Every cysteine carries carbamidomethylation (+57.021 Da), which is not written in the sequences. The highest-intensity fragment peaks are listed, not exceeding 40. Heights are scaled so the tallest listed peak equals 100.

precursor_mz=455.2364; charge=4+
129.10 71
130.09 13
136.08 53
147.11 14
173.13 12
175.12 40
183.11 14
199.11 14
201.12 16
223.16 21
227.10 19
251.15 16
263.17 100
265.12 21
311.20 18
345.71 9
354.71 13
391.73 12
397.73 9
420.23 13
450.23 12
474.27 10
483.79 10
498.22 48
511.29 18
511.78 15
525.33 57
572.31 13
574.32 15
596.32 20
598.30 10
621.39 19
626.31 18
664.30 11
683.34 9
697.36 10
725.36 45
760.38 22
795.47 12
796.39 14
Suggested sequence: ARPEAAEAPEGVDPPRR
Certainty: 0.90
PTMs: none; Molecular formula: C76H124N26O26; Precursor error: -0.8 ppm; Share of listed intensity explained: 39%; Bond coverage: 5 of 16; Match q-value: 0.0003; From protein: Voltage-dependent N-type calcium channel subunit alpha-1B (CACNA1B, Q00975); Protein positions: 834-850; Stretches of unproven order: A1-A6, P9-D13, P14-R16
Peak annotations: 175.12 y1; 263.17 y4(2+); 498.22 int PEAAE; 511.78 y9(2+); 525.33 y4; 596.32 b6; 697.36 a7; 725.36 b7; 796.39 b8

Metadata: Species in the dataset: Homo sapiens and Mus musculus. Recorded for this sample: strain: hiPSC-derived induced neurons; material: induced neurons; time: 3 weeks; extract: postsynaptic density fraction. Proteolysis was carried out with trypsin. The instrument was Q Exactive, and the fragmentation method was HCD.